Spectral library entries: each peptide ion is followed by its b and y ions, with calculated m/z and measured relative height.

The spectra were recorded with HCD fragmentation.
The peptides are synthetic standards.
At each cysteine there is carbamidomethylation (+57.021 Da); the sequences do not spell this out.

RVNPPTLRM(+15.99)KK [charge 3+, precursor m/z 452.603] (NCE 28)
147.113	369	y1
234.140	21	b4^2
256.177	24	b2
275.208	27	y2
282.666	27	b5^2
370.220	852	b3
445.268	28	y7^2
467.272	48	b4
467.783	67	b8^2
493.794	112	y8^2
541.300	53	b9^2
550.816	91	y9^2
578.344	34	y4
600.350	39	y10^2
605.348	999	b10^2
665.373	50	b6
691.428	61	y5
792.476	90	y6
889.529	75	y7

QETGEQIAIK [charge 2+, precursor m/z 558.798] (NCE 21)
147.113	793	y1
258.108	498	b2
260.197	352	y2
331.234	599	y3
359.156	77	b3
379.724	27	y7^2
416.178	48	b4
430.248	999	y8^2
444.318	276	y4
494.769	14	y9^2
545.220	49	b5
572.377	615	y5
673.279	14	b6
701.419	212	y6
758.441	577	y7
786.363	22	b7
857.400	42	b8
859.488	866	y8
970.484	60	b9
988.531	65	y9

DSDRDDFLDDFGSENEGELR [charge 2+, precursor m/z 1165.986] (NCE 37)
175.119	999	y1
288.203	712	y2
474.267	561	y4
589.221	480	b5
704.248	835	b6
717.353	330	y6
990.449	338	y9
1007.443	514	y17^2
1079.428	566	b9
1108.472	561	y19^2
1137.517	867	y10
1194.455	622	b10
1252.544	530	y11
1367.571	297	y12
1480.655	263	y13
1627.724	369	y14

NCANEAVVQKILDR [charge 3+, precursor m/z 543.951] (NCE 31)
175.119	389	y1
275.081	395	b2
290.146	72	y2
322.708	48	y5^2
346.118	114	b3
386.737	55	y6^2
403.230	182	y3
436.272	204	y7^2
460.161	20	b4
485.806	161	y8^2
516.314	256	y4
521.324	275	y9^2
585.846	223	y10^2
589.203	25	b5
614.311	17	b11^2
642.867	625	y11^2
644.409	215	y5
660.241	28	b6
678.386	999	y12^2
758.401	111	y13^2
772.468	177	y6
871.536	239	y7
970.604	85	y8
1041.641	70	y9
1170.684	13	y10

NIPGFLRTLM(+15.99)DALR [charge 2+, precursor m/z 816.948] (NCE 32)
175.119	347	y1
228.134	112	b2
288.203	43	y2
359.240	999	y3
474.267	57	y4
529.277	35	b5
621.302	27	y5
673.350	55	b12^2
703.385	168	y12^2
759.927	37	y13^2
1274.656	232	b11
1345.693	42	b12
1458.777	48	b13

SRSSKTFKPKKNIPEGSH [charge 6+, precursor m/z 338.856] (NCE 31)
156.077	999	y1
243.109	185	y2
244.140	79	b2
273.653	26	b5^2
300.130	294	y3
324.177	117	b6^2
331.172	75	b3
397.711	35	b7^2
418.204	194	b4
425.923	49	b11^3
461.759	109	b8^2
463.937	124	b12^3
546.299	265	b5
638.380	23	b11^2
647.347	42	b6
794.416	46	b7
922.510	34	b8

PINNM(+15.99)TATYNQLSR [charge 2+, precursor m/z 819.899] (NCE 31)
175.119	133	y1
211.144	404	b2
262.151	256	y2
325.187	460	b3
375.235	177	y3
439.230	208	b4
503.294	126	y4
586.265	115	b5
617.337	381	y5
657.809	18	y11^2
687.313	35	b6
714.830	63	y12^2
758.350	54	b7
771.372	54	y13^2
780.400	482	y6
859.398	36	b8
881.448	883	y7
952.485	862	y8
1022.461	13	b9
1053.532	999	y9
1200.568	224	y10
1314.611	212	y11
1428.654	279	y12
1541.738	16	y13

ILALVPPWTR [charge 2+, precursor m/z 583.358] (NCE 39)
175.119	84	y1
227.175	453	b2
276.167	20	y2
298.213	539	b3
328.679	90	y5^2
411.297	37	b4
462.246	20	y3
559.299	106	y4
656.352	999	y5
755.420	233	y6
868.504	144	y7
939.541	399	y8
1052.625	36	y9

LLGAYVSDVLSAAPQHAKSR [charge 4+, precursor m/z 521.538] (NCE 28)
175.119	6	y1
227.175	84	b2
262.151	10	y2
275.156	5	y7^3
284.197	19	b3
298.835	6	y8^3
299.675	6	y5^2
351.525	25	y10^3
355.234	23	b4
363.704	5	y6^2
389.219	50	y11^3
390.246	10	y3
412.230	301	y7^2
422.242	5	y12^3
447.749	192	y8^2
461.283	20	y4
483.267	252	y9^2
489.595	3	y14^3
518.297	61	b5
522.618	8	y15^3
526.783	999	y10^2
576.972	15	y16^3
583.325	457	y11^2
598.342	29	y5
617.366	48	b6
619.659	3	y18^3
632.860	47	y12^2
657.353	6	y19^3
690.373	56	y13^2
704.398	7	b7
726.401	11	y6
733.889	150	y14^2
783.423	56	y15^2
819.425	148	b8
823.453	63	y7
847.449	4	b17^2
864.955	14	y16^2
894.490	9	y8
900.474	15	y17^2
918.493	84	b9
965.528	3	y9
1031.577	5	b10
1052.560	6	y10